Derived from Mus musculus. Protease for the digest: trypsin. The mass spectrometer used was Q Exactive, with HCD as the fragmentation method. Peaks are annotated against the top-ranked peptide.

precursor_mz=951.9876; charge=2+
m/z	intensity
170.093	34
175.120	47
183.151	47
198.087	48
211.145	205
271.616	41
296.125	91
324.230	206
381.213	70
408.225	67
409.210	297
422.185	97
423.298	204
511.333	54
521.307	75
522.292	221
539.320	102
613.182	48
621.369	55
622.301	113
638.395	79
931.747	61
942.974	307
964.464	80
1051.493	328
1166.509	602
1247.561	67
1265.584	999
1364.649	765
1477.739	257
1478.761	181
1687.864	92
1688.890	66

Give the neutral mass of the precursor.
First m/z − 1.00728, then × 2: 1901.961 Da.

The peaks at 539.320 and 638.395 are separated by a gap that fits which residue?
The difference is 99.075, which corresponds to valine (V), residue mass 99.068.

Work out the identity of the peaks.
y1 (175.12), y3 (422.19), y5 (622.30), y8 (964.46), y9 (1051.49), y10 (1166.51), y11 (1265.58), y12 (1364.65), y13 (1477.74), y15 (1687.86), b5 (539.32), b6 (638.40), y11-H2O (1247.56), b2-H2O (198.09), b3-NH3 (296.13), b4-H2O (408.23), b4-NH3 (409.21), b5-H2O (521.31), b5-NH3 (522.29), b6-NH3 (621.37), precursor-H2O++ (942.97), internal-PL-CO (183.15), internal-PL (211.15), internal-PLL (324.23), internal-PLLV (423.30)

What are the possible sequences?
QSPLLVVDSNEVSLSC(cam)R
P(correct): 0.99